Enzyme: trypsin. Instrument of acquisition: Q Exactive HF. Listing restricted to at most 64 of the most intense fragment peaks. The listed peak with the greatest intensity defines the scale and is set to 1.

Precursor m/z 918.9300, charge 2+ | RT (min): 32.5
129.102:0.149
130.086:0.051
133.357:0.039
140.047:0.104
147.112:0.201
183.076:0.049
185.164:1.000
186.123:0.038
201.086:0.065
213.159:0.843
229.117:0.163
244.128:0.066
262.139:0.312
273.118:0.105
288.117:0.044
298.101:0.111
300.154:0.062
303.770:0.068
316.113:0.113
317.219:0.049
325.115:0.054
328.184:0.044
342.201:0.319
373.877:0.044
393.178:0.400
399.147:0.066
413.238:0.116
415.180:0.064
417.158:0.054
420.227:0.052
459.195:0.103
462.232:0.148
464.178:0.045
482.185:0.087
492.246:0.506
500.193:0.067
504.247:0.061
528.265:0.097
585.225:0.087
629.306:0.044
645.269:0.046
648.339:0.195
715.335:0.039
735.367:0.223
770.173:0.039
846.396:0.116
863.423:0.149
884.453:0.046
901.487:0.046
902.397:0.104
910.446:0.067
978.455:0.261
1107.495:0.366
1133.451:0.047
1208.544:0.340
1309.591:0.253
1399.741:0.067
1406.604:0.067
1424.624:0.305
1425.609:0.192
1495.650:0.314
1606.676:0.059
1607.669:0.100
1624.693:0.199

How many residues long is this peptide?
It contains 17 residues.

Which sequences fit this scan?
IVEADTTEDQSGVVMDK
Confidence in the match: firm, 99%

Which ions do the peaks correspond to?
147.112 y1, 262.139 y2, 393.178 y3, 492.246 y4, 648.339 y6, 735.367 y7, 863.423 y8, 978.455 y9, 1107.495 y10, 1208.544 y11, 1309.591 y12, 1424.624 y13, 1495.650 y14, 1624.693 y15, 213.159 b2, 342.201 b3, 413.238 b4, 528.265 b5, 629.306 b6, 129.102 y1-H2O, 130.086 y1-NH3, 244.128 y2-H2O, 846.396 y8-NH3, 1406.604 y13-H2O, 1606.676 y15-H2O, 1607.669 y15-NH3, 185.164 a2, 183.076 internal EA-H2O, 201.086 internal EA, 229.117 internal VE, 273.118 internal QSG, 288.117 internal ADT, 298.101 internal EAD-H2O, 300.154 internal VEA, 316.113 internal EAD, 415.180 internal VEAD, 417.158 internal EADT

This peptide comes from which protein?
Sodium/potassium-transporting ATPase subunit alpha (LOC116291703, A0A6P8HIS4, Actinia tenebrosa), residues 240 to 256.

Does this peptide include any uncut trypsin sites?
Count: 0.